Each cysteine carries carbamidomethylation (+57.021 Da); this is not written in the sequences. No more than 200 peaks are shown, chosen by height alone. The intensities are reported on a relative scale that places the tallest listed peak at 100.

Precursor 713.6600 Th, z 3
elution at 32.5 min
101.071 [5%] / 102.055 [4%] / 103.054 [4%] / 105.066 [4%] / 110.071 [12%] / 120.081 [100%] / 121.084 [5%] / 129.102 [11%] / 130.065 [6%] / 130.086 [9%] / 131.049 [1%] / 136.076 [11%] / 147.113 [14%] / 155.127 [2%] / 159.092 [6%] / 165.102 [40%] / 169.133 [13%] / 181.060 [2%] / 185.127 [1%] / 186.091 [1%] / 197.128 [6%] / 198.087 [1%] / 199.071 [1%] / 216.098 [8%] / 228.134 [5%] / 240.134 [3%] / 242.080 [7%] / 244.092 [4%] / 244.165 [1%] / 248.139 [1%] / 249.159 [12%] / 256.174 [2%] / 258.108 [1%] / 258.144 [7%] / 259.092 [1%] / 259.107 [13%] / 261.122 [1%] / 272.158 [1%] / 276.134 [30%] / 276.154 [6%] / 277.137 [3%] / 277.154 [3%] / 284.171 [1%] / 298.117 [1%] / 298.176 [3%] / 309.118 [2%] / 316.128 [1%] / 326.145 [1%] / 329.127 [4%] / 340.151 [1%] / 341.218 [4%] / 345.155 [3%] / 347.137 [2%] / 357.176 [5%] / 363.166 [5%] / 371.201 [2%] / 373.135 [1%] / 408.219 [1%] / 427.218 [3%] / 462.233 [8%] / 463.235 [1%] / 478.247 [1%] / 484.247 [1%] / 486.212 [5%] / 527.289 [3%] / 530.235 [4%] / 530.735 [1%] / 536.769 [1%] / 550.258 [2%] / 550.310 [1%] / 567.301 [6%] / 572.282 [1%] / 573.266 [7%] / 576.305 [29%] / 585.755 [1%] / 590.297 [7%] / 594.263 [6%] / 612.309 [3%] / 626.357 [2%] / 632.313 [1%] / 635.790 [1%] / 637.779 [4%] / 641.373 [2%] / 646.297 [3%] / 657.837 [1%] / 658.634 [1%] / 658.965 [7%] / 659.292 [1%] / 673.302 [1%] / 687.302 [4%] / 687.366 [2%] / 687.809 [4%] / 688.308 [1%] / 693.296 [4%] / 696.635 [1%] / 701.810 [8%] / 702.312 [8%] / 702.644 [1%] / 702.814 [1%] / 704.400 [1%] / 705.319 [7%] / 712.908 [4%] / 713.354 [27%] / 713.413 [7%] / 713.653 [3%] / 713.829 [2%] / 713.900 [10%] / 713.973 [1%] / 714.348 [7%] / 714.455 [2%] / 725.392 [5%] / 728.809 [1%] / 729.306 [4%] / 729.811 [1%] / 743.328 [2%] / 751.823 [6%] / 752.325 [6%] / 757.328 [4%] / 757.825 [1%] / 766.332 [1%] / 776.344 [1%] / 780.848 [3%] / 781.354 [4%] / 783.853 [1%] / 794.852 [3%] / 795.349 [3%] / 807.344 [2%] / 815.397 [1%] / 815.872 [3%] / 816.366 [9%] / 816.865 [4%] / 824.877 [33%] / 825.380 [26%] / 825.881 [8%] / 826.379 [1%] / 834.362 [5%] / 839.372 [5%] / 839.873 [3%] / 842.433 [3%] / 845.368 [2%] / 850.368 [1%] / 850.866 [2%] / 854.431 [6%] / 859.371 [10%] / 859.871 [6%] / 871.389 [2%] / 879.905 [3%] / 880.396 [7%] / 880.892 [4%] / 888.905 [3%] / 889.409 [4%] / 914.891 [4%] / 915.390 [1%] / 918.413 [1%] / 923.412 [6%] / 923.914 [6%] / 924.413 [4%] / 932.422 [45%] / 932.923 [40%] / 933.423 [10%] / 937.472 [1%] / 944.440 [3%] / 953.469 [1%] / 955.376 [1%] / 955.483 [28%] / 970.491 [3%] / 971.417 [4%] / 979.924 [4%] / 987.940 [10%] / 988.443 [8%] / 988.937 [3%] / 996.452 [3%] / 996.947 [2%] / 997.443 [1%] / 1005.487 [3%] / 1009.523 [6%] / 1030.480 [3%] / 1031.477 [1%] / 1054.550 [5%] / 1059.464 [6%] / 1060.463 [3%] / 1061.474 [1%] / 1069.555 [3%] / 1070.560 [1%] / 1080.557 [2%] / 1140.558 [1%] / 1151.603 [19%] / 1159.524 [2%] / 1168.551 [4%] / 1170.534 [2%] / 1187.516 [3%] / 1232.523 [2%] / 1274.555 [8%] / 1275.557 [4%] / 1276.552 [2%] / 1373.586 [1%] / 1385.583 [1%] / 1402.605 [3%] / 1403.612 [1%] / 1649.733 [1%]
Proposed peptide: FQSQPYRGGFHEDQWEK (almost certain)
Modifications: none
Chemical formula: C97H131N27O29
Calculated mass: 2137.9606 Da
Mass error: -1.1 ppm
Explained intensity: 40%
Bond coverage: 13 of 16
From protein: Tetratricopeptide repeat protein 4 (TTC4, O95801)
Location: 21-37
Stretches of unproven order: Y6-R7, G8-F10
Interpreted peaks: imm Q at 101.07, imm E at 102.06, imm H at 110.07, imm F at 120.08, imm F M+1 at 121.08, y(1)-H2O at 129.10, y(1)-NH3 at 130.09, imm Y at 136.08, y(1) at 147.11, imm W at 159.09, QS-H2O internal at 198.09, QS internal at 216.10, DQ internal at 244.09, a(2) at 248.14, y(2)-H2O at 258.14, b(2)-NH3 at 259.11, PY internal at 261.12, b(2) at 276.13, y(2) at 276.15, b(2) M+1 at 277.14, WE-H2O internal at 298.12, WE internal at 316.13, b(3)-H2O at 345.16, b(3) at 363.17, EDQ internal at 373.14, y(3) at 462.23, y(3) M+1 at 463.24, y(7)²⁺ at 486.21, y(4)-H2O at 572.28, y(4)-NH3 at 573.27, y(4) at 590.30, y(5)-H2O at 687.30, y(5)-H2O M+1 at 688.31, y(5) at 705.32, b(13)-H2O²⁺ at 766.33, y(12)²⁺ at 776.34, y(13)-H2O²⁺ at 815.87, y(13)²⁺ at 824.88, y(13)²⁺ M+1 at 825.38, y(13)²⁺ M+2 at 825.88, y(13)²⁺ M+3 at 826.38, y(6) at 834.36, b(14)²⁺ at 839.37, b(14)²⁺ M+1 at 839.87, y(14)-H2O²⁺ at 879.91, y(14)-NH3²⁺ at 880.40, y(14)-NH3²⁺ M+1 at 880.89, y(14)²⁺ at 888.91, y(14)²⁺ M+1 at 889.41, b(15)-H2O²⁺ at 923.41, b(15)-H2O²⁺ M+1 at 923.91, b(15)-H2O²⁺ M+2 at 924.41, y(7) at 971.42, y(16)²⁺ at 996.45, y(16)²⁺ M+1 at 996.95, y(16)²⁺ M+2 at 997.44, a(10) at 1140.56, b(10) at 1168.55, y(10) at 1232.52

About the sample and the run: Sampled organism(s): Homo sapiens. Conditions of this sample: strain: HEK293; material: cells; extract: total proteome; method: SILAC labelling; fraction: 08. Enzyme: trypsin. Fragmented by HCD.